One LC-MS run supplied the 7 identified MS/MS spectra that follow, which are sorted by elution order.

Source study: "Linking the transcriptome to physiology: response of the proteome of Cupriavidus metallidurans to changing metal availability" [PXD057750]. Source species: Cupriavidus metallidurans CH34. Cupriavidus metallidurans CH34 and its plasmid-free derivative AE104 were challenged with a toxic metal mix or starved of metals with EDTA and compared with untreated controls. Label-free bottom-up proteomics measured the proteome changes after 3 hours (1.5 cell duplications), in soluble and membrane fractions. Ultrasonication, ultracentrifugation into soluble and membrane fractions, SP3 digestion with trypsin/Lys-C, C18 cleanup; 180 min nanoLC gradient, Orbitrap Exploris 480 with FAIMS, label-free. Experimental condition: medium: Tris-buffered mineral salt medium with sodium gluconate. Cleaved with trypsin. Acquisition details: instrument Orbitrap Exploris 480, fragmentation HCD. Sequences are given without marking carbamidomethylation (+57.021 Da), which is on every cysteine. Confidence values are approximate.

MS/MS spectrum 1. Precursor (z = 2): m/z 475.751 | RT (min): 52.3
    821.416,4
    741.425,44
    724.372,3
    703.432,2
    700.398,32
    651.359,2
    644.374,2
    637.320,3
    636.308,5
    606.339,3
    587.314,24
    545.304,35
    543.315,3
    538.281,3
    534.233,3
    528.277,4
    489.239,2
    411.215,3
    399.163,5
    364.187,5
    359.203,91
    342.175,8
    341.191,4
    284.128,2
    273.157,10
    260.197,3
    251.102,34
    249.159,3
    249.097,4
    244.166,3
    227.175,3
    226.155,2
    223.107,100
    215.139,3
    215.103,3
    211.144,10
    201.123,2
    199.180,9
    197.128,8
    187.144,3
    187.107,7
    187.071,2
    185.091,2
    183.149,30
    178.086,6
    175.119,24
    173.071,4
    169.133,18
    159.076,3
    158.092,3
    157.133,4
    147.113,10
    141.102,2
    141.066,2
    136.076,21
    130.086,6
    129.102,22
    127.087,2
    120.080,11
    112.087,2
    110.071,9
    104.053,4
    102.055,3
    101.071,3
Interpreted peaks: 112.09 (R-NH3 immonium) | 136.08 (Y immonium) | 158.09 (y1-NH3) | 175.12 (y1) | 185.09 (internal PS) | 199.18 (internal LL-CO) | 223.11 (a2) | 227.18 (internal LL) | 251.10 (b2) | 341.19 (y3-H2O) | 342.18 (y3-NH3) | 359.20 (y3) | 364.19 (b3) | 587.31 (y5) | 700.40 (y6)
Match: SYLLDPSR
Reliability: 90%
Chemical formula: C42H67N11O14
Monoisotopic mass: 949.4869 Da
Share of listed intensity explained: 52%
Precursor neutral mass: 949.487 Da

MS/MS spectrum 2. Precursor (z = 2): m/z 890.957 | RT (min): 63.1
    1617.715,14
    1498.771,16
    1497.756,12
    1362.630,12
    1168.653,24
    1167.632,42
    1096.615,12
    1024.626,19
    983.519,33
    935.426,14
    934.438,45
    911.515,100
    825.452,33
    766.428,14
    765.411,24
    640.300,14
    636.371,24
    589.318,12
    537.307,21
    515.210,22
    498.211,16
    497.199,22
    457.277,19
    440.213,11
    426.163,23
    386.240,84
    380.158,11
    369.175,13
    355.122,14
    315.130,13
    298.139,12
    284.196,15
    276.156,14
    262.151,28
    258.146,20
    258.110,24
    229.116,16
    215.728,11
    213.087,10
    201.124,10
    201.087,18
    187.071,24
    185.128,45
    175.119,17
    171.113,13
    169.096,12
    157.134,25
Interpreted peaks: 187.07 (b2) | 201.12 (y2-NH3) | 258.11 (internal GEA) | 284.20 (internal VAL) | 298.14 (internal PAE) | 315.13 (internal GGEA) | 355.12 (b4-H2O) | 369.18 (internal PAEA) | 386.24 (y4) | 426.16 (b5-H2O) | 440.21 (internal PAEAA) | 457.28 (y5) | 497.20 (b6-H2O) | 515.21 (b6) | 825.45 (y9) | 983.52 (y11) | 1096.62 (y12) | 1167.63 (y13)
Match: EGGEAAVALASPAEAAPAAK
Reliability: 90%
Chemical formula: C76H125N21O28
Monoisotopic mass: 1779.9003 Da
Share of listed intensity explained: 41%
Precursor neutral mass: 1779.899 Da

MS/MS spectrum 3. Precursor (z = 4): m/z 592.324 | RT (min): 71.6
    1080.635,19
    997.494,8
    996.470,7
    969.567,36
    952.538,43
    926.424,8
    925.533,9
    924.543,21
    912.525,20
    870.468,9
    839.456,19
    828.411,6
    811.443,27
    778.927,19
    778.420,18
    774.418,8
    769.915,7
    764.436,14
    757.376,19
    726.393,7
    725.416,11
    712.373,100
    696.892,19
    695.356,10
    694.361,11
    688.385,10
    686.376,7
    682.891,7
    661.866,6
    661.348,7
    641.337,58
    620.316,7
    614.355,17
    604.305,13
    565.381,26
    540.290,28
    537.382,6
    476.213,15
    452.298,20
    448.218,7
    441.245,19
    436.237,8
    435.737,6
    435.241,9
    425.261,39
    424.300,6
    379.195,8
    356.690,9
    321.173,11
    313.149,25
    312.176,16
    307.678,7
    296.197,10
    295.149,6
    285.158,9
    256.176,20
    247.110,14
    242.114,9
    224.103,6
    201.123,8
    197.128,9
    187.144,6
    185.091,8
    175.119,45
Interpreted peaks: 175.12 (y1) | 185.09 (internal PS) | 197.13 (internal VP) | 224.10 (internal PSG-H2O) | 242.11 (internal PSG) | 256.18 (b2) | 295.15 (y2-NH3) | 296.20 (internal VPV) | 312.18 (y2) | 313.15 (internal PSGA) | 321.17 (y5^2+) | 356.69 (y6^2+) | 424.30 (a4) | 425.26 (y3) | 452.30 (b4) | 476.21 (internal PSGAY) | 540.29 (y4) | 565.38 (b5) | 641.34 (y5) | 688.39 (b13-NH3^2+) | 694.36 (y6-H2O) | 696.89 (b13^2+) | 712.37 (y6) | 725.42 (b6) | 769.92 (b14-NH3^2+) | 778.42 (b14^2+) | 778.93 (b14^2+ M+1) | 811.44 (y7) | 839.46 (b7) | 924.54 (a8) | 952.54 (b8) | 1080.64 (b9)
Match: RVPVICNLKPSGAYVATDLHR
Reliability: 99%
Chemical formula: C104H172N32O29S
Monoisotopic mass: 2365.2689 Da
Share of listed intensity explained: 68%
Precursor neutral mass: 2365.267 Da

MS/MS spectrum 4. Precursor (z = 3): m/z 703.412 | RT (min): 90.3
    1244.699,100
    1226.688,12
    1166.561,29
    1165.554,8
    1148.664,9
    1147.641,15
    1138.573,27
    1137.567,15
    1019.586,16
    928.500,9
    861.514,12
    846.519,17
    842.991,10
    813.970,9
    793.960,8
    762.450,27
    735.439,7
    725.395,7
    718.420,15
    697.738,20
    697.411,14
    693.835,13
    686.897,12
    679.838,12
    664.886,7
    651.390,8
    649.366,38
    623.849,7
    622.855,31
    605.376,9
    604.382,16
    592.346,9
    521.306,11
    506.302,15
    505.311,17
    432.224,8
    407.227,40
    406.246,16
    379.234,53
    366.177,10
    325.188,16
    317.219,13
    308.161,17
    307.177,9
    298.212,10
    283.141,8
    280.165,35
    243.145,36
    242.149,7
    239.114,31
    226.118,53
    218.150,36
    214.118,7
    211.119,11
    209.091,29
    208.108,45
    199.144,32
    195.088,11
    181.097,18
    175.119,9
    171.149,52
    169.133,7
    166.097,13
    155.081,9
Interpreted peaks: 155.08 (internal PG) | 171.15 (internal VV-CO) | 199.14 (internal VV) | 208.11 (b2-H2O) | 209.09 (b2-NH3) | 214.12 (internal VN) | 218.15 (y2) | 226.12 (b2) | 242.15 (internal LGA) | 243.15 (internal NK) | 283.14 (internal PGAG) | 298.21 (internal VVV) | 307.18 (b3-H2O) | 308.16 (b3-NH3) | 317.22 (y3) | 325.19 (b3) | 406.25 (b4-H2O) | 407.23 (b4-NH3) | 505.31 (b5-H2O) | 506.30 (b5-NH3) | 521.31 (y5) | 592.35 (y6) | 604.38 (b6-H2O) | 622.86 (y14^2+) | 649.37 (y7) | 664.89 (b14-H2O^2+) | 686.90 (y15^2+) | 697.41 (precursor-H2O^3+) | 697.74 (precursor-NH3^3+) | 718.42 (b7-H2O) | 762.45 (y8) | 813.97 (b18-H2O^2+) | 842.99 (y18^2+) | 846.52 (b8-H2O) | 861.51 (y9) | 1019.59 (y11) | 1147.64 (y13) | 1226.69 (y14-H2O) | 1244.70 (y14)
Match: QPVVVVNKPGAGTVLGAGFVAK
Reliability: 99%
Chemical formula: C97H162N26O26
Monoisotopic mass: 2107.2154 Da
Share of listed intensity explained: 70%
Precursor neutral mass: 2107.214 Da

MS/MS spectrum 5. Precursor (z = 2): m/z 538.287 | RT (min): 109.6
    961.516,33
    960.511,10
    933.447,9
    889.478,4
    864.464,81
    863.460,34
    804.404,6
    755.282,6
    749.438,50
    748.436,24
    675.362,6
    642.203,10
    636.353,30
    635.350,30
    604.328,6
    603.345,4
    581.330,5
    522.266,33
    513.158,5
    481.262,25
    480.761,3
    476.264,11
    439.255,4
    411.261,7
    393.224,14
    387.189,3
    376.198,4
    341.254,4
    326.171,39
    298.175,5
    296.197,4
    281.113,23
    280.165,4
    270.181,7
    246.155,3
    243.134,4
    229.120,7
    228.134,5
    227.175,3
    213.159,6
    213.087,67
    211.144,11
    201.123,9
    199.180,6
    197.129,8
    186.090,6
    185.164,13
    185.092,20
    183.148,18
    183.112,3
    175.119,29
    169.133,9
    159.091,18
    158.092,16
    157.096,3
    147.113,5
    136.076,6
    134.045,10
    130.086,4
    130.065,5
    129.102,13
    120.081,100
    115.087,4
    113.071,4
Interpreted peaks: 120.08 (F immonium) | 134.05 (y1) | 185.16 (a2) | 213.16 (b2) | 270.18 (b3) | 281.11 (y2) | 581.33 (b6-H2O)
Match: VLGVETPVFD
Reliability: 90%
Chemical formula: C50H78N10O16
Monoisotopic mass: 1074.5597 Da
Share of listed intensity explained: 17%
Precursor neutral mass: 1074.559 Da
Probable co-eluting peptide: LPDLIEFAR, 2+, precursor 537.30. Ions: 175.12 (y1) | 211.14 (b2) | 246.16 (y2) | 326.17 (b3) | 393.22 (y3) | 439.26 (b4) | 522.27 (y4) | 635.35 (y5) | 748.44 (y6) | 863.46 (y7) | 960.51 (y8)

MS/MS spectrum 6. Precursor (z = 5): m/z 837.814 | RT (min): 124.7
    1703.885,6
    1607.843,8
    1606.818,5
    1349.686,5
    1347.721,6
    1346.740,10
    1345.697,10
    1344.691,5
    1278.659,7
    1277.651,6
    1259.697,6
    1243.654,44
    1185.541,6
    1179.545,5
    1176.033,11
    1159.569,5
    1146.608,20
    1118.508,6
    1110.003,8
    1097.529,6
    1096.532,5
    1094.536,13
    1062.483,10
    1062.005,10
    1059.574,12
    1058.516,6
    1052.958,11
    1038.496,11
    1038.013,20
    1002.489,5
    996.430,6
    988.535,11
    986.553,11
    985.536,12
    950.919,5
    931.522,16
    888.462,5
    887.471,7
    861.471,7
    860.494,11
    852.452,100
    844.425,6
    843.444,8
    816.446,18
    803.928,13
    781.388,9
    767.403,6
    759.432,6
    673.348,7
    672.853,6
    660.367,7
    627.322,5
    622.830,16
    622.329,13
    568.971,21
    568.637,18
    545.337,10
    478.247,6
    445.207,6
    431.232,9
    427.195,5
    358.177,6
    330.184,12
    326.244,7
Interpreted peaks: 358.18 (internal PPY) | 445.21 (internal PPYS) | 545.34 (y4) | 568.64 (y15^3+) | 568.97 (y15^3+ M+1) | 660.37 (y5) | 759.43 (y6) | 803.93 (y14^2+) | 843.44 (y7-NH3) | 844.43 (b16-NH3^2+) | 852.45 (y15^2+) | 860.49 (y7) | 931.52 (y8) | 1059.57 (y9) | 1146.61 (y10) | 1176.03 (b23-H2O^2+) | 1259.70 (y11) | 1346.74 (y12) | 1606.82 (y14) | 1703.89 (y15)
Match: VFIGGVMEHIEQAGVHSGDSACSLPPYSLSQATVDELKR
Reliability: 90%
Chemical formula: C181H286N50O60S2
Monoisotopic mass: 4184.0307 Da
Share of listed intensity explained: 43%
Precursor neutral mass: 4184.034 Da

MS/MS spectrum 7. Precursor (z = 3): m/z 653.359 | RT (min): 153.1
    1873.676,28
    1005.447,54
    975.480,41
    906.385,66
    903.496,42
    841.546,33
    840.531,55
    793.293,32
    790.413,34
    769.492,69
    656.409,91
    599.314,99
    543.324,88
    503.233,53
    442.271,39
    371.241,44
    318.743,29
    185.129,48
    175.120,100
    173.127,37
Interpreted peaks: 175.12 (y1) | 185.13 (internal AL) | 371.24 (y3) | 442.27 (y4) | 543.32 (y5) | 656.41 (y6) | 769.49 (y7) | 793.29 (b7) | 840.53 (y8) | 906.39 (b8) | 1005.45 (b9)
Match: M[Oxidation]ETQESALVLALLTAPVR
Reliability: 99%
Chemical formula: C85H148N22O28S
Monoisotopic mass: 1957.0554 Da
Share of listed intensity explained: 63%
Precursor neutral mass: 1957.055 Da